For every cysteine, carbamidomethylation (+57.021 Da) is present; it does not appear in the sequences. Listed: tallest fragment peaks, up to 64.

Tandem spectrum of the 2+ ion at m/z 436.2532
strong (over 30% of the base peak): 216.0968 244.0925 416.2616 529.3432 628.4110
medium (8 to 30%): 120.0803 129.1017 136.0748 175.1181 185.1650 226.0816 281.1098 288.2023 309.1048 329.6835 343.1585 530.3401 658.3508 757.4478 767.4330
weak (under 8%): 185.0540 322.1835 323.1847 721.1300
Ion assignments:
529.34	y4
628.41	y5
216.10	a2
244.09	b2
416.26	y3
288.20	y2
175.12	y1
226.08	b2-H2O
343.16	b3
757.45	y6
Candidate: NEVIQIR (99%)
Molecular formula: C37H66N12O12
Intensity explained: 69%
Bonds covered: 6 of 6
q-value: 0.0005
Source protein: Hpc2-related domain-containing protein (pqn-80, A0A0K3AX73)
Residues: 19-25
Precursor neutral mass: 870.492 Da

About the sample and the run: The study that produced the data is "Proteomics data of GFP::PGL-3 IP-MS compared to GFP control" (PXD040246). Organism(s): Caenorhabditis elegans. Recorded for this sample: material: embryos; treatment: heat stress (26 °C); extract: GFP-Trap immunoprecipitation. The peptides come from proteins digested with trypsin. The peptide ions were fragmented by HCD; the mass spectrometer was Orbitrap Exploris 480.